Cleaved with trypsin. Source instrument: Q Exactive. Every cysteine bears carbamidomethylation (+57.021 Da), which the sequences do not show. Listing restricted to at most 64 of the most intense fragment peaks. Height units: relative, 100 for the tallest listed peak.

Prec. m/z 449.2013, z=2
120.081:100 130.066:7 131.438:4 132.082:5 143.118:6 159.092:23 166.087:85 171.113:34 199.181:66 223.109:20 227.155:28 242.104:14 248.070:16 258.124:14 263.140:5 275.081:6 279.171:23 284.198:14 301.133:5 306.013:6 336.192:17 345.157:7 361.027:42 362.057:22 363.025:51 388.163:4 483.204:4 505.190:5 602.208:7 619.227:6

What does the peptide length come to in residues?
It has 7 residues.

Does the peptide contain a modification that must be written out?
Negative.

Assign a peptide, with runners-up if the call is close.
WASCNIF
Estimated probability: 95%

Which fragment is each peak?
166.09 -> y1, 279.17 -> y2, 258.12 -> b2, 345.16 -> b3, 505.19 -> b4, 619.23 -> b5, 602.21 -> b5-NH3, 248.07 -> int(SC), 275.08 -> int(CN), 388.16 -> int(CNI), 120.08 -> immonium F, 159.09 -> immonium W

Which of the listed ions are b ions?
b2, b3, b4 and b5.

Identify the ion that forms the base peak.
m/z 120.081 corresponds to immonium F, i.e. the immonium ion of phenylalanine.